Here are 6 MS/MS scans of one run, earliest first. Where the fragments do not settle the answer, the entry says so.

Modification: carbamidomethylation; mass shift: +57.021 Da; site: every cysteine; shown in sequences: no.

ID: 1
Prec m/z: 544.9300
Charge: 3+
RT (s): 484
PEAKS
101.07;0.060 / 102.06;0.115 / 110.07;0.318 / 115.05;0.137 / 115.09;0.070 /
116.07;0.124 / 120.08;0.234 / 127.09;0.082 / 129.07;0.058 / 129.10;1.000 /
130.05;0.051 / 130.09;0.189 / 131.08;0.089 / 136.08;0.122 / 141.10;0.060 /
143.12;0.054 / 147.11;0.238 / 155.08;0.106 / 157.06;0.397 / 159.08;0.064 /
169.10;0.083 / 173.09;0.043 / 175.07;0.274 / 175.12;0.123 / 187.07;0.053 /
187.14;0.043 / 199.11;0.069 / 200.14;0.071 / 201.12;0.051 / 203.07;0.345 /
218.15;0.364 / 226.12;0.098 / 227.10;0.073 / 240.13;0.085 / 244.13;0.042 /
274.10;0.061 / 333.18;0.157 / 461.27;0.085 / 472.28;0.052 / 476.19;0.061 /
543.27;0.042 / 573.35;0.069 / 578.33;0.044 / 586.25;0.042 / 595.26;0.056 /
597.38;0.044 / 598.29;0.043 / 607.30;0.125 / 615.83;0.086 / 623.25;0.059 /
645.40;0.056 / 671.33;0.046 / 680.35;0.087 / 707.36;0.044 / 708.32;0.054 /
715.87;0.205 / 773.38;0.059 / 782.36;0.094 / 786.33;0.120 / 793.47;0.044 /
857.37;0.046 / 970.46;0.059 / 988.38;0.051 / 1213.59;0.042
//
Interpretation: SDAEQRGEN[+0.9840]ALKDAK
Est. probability: 65%
Alternative assignments: SDAEQ[+0.9840]RGENALKDAK - 35%
Interpreted peaks (top candidate): 101.07 [immonium Q]; 102.06 [immonium E]; 129.10 [y1-H2O]; 130.09 [y1-NH3]; 147.11 [y1]; 175.07 [a2]; 200.14 [y2-H2O]; 201.12 [y2-NH3]; 203.07 [b2]; 218.15 [y2]; 274.10 [b3]; 333.18 [y3]; 461.27 [y4]; 615.83 [y11++]; 645.40 [y6]; 680.35 [y12++]; 708.32 [b13++]; 715.87 [y13++]; 773.38 [y14++]

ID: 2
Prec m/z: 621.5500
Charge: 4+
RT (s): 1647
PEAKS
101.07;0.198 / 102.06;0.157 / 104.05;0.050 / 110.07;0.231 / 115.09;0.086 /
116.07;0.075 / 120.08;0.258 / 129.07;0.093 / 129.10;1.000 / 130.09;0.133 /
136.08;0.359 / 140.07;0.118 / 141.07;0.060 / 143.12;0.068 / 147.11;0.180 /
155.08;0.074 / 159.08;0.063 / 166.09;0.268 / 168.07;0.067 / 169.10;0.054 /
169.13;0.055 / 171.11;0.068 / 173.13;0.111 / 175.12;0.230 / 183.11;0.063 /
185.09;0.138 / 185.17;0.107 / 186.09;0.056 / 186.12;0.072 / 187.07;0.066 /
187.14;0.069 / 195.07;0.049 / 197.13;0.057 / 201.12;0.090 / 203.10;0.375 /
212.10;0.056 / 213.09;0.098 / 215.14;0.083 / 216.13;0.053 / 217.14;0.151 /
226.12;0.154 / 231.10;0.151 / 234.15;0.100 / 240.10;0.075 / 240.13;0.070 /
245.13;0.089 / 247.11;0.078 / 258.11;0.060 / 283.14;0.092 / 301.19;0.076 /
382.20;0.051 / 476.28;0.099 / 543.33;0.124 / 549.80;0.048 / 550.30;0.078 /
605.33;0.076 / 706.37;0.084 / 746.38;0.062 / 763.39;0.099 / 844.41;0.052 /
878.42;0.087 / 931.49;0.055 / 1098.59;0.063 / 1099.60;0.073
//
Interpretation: TEQEKIDKLMIEM[+15.9949]DGTENKSK
Est. probability: 50%
Alternative assignments: TEQEKIDKLM[+15.9949]IEMDGTENKSK - 40%
Interpreted peaks (top candidate): 101.07 [immonium Q]; 102.06 [immonium E]; 104.05 [immonium M]; 129.10 [y1-H2O]; 130.09 [y1-NH3]; 147.11 [y1]; 203.10 [a2]; 213.09 [b2-H2O]; 216.13 [y2-H2O]; 231.10 [b2]; 234.15 [y2]; 382.20 [y7++]; 476.28 [y4]; 605.33 [y5]; 706.37 [y6]; 746.38 [y7-NH3]; 763.39 [y7]; 844.41 [b7]; 878.42 [y8]

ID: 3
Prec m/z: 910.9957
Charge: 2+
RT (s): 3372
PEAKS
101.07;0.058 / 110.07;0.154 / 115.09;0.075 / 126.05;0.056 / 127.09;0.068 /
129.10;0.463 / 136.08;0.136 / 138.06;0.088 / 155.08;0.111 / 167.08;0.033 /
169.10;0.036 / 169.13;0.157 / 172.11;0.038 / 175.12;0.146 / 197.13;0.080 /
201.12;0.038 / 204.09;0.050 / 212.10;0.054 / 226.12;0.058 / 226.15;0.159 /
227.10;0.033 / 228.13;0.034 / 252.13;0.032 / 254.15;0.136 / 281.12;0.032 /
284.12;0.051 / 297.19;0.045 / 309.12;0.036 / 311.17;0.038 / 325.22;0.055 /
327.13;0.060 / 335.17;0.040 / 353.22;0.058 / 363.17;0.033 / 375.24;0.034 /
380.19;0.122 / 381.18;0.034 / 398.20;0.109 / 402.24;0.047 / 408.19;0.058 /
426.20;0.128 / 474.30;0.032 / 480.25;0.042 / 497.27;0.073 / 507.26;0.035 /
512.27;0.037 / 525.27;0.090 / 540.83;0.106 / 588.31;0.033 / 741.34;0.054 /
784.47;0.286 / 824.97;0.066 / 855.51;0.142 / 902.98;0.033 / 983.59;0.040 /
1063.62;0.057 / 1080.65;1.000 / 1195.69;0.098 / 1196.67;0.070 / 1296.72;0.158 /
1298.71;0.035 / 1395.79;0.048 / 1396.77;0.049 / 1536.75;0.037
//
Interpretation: GDGPVVTDPKAPNVVVTR
Est. probability: 99%
Modifications: none
Precursor error: -1.3 ppm
Interpreted peaks: 127.09 [internal-GP-CO]; 155.08 [internal-GP]; 169.10 [internal-AP]; 169.13 [internal-PV-CO]; 175.12 [y1]; 197.13 [internal-PV]; 201.12 [internal-VT]; 212.10 [internal-PN]; 226.15 [internal-PK]; 254.15 [internal-GPV]; 297.19 [internal-PKA]; 309.12 [b4-H2O]; 311.17 [internal-PNV]; 327.13 [b4]; 353.22 [internal-GPVV]; 375.24 [y3]; 398.20 [a5]; 408.19 [b5-H2O]; 426.20 [b5]; 474.30 [y4]; 497.27 [a6]; 507.26 [b6-H2O]; 512.27 [internal-PVVTD]; 525.27 [b6]; 540.83 [y10++]; 741.34 [b8]; 784.47 [y7]; 824.97 [y16++]; 855.51 [y8]; 983.59 [y9]; 1063.62 [y10-NH3]; 1080.65 [y10]; 1195.69 [y11]; 1296.72 [y12]; 1395.79 [y13]

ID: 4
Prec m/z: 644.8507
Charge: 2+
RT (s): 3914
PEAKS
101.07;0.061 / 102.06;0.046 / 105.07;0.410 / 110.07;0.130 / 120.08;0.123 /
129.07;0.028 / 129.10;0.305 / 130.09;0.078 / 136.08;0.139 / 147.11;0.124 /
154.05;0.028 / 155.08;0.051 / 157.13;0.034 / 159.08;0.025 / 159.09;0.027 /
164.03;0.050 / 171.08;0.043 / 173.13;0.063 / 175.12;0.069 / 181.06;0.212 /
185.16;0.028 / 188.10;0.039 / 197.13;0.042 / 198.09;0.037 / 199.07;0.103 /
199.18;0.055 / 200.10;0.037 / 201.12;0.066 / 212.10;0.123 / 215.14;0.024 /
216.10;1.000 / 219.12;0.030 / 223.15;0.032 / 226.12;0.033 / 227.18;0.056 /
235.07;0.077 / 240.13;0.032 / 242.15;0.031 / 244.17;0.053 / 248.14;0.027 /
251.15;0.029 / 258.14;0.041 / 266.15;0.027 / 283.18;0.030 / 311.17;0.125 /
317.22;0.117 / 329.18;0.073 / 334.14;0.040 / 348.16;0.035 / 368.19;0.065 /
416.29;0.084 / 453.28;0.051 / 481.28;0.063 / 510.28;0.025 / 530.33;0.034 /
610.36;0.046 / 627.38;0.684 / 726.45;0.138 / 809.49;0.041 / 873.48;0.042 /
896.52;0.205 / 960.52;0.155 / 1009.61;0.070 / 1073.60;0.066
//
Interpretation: SQISM[+15.9949]VPNVGLK
Est. probability: 99%
Modifications: oxidation on M5
Precursor error: +0.9 ppm
Interpreted peaks: 101.07 [immonium Q]; 129.10 [y1-H2O]; 130.09 [y1-NH3]; 147.11 [y1]; 173.13 [internal-IS-CO]; 188.10 [a2]; 197.13 [internal-VP]; 198.09 [b2-H2O]; 199.07 [b2-NH3]; 201.12 [internal-IS]; 212.10 [internal-PN]; 216.10 [b2]; 235.07 [internal-SM[+15.9949]]; 242.15 [internal-QI]; 311.17 [b3-H2O]; 317.22 [y3]; 329.18 [b3]; 334.14 [internal-SM[+15.9949]V]; 348.16 [internal-ISM[+15.9949]]; 368.19 [internal-PNVG]; 416.29 [y4]; 481.28 [internal-PNVGL]; 530.33 [y5]; 610.36 [y6-NH3]; 627.38 [y6]; 726.45 [y7]; 809.49 [y8-CH4SO]; 873.48 [y8]; 896.52 [y9-CH4SO]; 960.52 [y9]; 1009.61 [y10-CH4SO]; 1073.60 [y10]

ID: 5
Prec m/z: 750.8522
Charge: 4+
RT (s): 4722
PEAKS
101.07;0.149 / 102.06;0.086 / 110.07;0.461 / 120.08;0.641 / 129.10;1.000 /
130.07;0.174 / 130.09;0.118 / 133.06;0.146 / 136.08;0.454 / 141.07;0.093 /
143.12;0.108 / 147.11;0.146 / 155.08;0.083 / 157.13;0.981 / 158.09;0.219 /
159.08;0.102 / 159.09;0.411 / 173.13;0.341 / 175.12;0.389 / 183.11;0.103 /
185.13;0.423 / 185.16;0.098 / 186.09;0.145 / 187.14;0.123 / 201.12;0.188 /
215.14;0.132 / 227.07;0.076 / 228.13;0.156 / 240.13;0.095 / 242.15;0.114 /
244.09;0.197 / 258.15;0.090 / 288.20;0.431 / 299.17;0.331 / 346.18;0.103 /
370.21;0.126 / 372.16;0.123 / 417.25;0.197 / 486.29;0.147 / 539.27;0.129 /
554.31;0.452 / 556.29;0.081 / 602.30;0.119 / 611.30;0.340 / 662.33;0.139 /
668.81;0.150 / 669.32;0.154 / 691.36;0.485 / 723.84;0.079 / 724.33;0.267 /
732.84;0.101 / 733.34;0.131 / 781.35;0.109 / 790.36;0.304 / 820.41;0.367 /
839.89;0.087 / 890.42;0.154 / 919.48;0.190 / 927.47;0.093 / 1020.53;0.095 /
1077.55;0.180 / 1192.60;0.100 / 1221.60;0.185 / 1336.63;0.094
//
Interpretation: ALNAWKENFM[+15.9949]TVDQDGSGTVEHHELR
Est. probability: 99%
Modifications: oxidation on M10
Precursor error: -1.2 ppm
Interpreted peaks: 101.07 [immonium Q]; 102.06 [immonium E]; 110.07 [immonium H]; 120.08 [immonium F]; 141.07 [internal-GT-H2O]; 157.13 [a2]; 158.09 [y1-NH3]; 159.08 [internal-GT]; 159.09 [immonium W]; 173.13 [internal-TV-CO]; 175.12 [y1]; 183.11 [internal-TV-H2O]; 185.13 [b2]; 186.09 [internal-NA]; 201.12 [internal-TV]; 228.13 [internal-LN]; 240.13 [internal-KE-H2O]; 244.09 [internal-EN]; 258.15 [internal-KE]; 288.20 [y2]; 299.17 [b3]; 346.18 [y5++]; 370.21 [b4]; 372.16 [internal-NAW]; 417.25 [y3]; 539.27 [y9++]; 554.31 [y4]; 556.29 [b5]; 611.30 [y11++]; 668.81 [y12++]; 669.32 [y12++ isotope]; 691.36 [y5]; 723.84 [y13-H2O++]; 724.33 [y13-NH3++]; 732.84 [y13++]; 733.34 [y13++ isotope]; 781.35 [y14-H2O++]; 790.36 [y14++]; 820.41 [y6]; 839.89 [y15++]; 890.42 [b15++]; 919.48 [y7]; 927.47 [b8]; 1020.53 [y8]; 1077.55 [y9]; 1221.60 [y11]; 1336.63 [y12]

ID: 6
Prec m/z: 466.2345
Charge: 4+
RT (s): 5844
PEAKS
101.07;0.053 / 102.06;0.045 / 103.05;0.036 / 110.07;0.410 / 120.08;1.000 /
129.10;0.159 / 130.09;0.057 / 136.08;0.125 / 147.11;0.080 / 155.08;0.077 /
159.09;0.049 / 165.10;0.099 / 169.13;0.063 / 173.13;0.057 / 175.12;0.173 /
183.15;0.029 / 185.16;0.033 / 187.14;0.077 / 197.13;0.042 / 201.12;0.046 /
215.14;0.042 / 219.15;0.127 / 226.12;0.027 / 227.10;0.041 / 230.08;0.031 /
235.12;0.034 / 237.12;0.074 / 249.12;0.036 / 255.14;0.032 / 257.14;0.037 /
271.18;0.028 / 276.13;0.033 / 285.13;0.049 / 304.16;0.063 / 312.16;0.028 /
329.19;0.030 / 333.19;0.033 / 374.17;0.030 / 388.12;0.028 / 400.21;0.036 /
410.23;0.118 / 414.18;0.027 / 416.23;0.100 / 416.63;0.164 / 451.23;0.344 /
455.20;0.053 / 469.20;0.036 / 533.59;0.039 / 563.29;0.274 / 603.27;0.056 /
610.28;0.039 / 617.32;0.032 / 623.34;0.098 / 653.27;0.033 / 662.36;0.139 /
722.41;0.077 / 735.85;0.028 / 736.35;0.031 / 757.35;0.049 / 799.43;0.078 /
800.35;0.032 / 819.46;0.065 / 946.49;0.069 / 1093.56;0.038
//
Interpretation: VFQQEHFFHVFSGPR
Est. probability: 99%
Modifications: none
Precursor error: +1.6 ppm
Interpreted peaks: 101.07 [immonium Q]; 102.06 [immonium E]; 110.07 [immonium H]; 120.08 [immonium F]; 155.08 [internal-GP]; 165.10 [y3++]; 175.12 [y1]; 219.15 [a2]; 255.14 [y2-NH3]; 257.14 [internal-HF-CO]; 276.13 [internal-FQ]; 285.13 [internal-HF]; 312.16 [y3-NH3]; 329.19 [y3]; 400.21 [y7++]; 416.23 [y4]; 563.29 [y5]; 662.36 [y6]; 735.85 [y12-NH3++]; 736.35 [y12-NH3++ isotope]; 799.43 [y7]; 946.49 [y8]; 1093.56 [y9]

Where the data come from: The sample was prepared from Homo sapiens. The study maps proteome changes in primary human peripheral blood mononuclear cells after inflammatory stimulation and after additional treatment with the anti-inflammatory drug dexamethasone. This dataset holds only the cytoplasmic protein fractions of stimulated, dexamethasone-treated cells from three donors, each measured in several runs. The sample: material: peripheral blood mononuclear cells; treatment: inflammatory stimulation plus dexamethasone; extract: cytoplasmic proteins. Spectra were acquired by HCD fragmentation.